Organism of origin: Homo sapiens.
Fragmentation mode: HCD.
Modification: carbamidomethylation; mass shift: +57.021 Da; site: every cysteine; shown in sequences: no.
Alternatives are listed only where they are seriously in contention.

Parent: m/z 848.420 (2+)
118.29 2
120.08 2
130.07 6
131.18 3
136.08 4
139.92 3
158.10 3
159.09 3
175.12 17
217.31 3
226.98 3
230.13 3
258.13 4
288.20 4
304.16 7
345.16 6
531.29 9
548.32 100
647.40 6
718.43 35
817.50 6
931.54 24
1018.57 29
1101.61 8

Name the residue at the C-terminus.
Residue: arginine (R).

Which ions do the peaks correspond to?
y1 = 175.12, y4 = 548.32, y6 = 718.43, y7 = 817.50, y9 = 931.54, y10 = 1018.57, b2 = 258.13, b3 = 345.16, y1-NH3 = 158.10, y4-NH3 = 531.29, y11-CH4SO = 1101.61, a2 = 230.13, Imm-Y = 136.08, Imm-W = 159.09

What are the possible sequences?
WASWM(ox)SGGVAVPLYR
Estimated confidence: very high

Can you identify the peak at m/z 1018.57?
Identity of m/z 1018.57: y10 - the last 10 residues (SGGVAVPLYR), charge 1+.

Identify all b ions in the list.
b2 and b3.

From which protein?
Malonate--CoA ligase ACSF3, mitochondrial (ACSF3, Q4G176), residues 113 to 127.

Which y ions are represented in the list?
y1, y4, y6, y7, y9 and y10.